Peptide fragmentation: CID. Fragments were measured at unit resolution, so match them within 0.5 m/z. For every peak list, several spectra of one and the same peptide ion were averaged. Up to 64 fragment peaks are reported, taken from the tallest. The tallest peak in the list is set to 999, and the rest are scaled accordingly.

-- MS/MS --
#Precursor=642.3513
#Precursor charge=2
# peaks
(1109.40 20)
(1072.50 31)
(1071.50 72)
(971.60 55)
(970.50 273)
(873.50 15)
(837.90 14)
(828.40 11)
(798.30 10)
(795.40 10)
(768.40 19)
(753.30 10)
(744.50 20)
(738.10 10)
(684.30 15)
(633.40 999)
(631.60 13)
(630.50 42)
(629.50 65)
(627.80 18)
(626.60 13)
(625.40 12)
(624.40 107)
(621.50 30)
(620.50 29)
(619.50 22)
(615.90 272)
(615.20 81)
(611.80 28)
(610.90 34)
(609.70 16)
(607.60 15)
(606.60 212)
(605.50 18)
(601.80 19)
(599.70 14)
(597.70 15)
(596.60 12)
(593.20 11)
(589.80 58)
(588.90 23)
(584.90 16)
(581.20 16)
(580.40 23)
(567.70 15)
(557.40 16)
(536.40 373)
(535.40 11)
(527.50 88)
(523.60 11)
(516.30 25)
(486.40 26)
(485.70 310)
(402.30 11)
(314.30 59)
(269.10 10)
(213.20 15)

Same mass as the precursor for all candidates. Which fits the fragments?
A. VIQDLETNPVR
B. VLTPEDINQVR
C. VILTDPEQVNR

B, i.e. VLTPEDINQVR. Totals of matched b and y ions: 7 for A, 14 for B and 7 for C.

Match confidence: firm
Interpreted peaks: [(516.30, "y4"), (629.50, "y5 +I"), (970.50, "y8 +PED"), (485.70, "y8²⁺"), (1071.50, "y9 +T"), (536.40, "y9²⁺"), (314.30, "b3 +VLT"), (1109.40, "b10"), (527.50, "y9-H2O²⁺"), (633.40, "parent-H2O²⁺"), (971.60, "y8 isotope"), (1072.50, "y9 isotope")]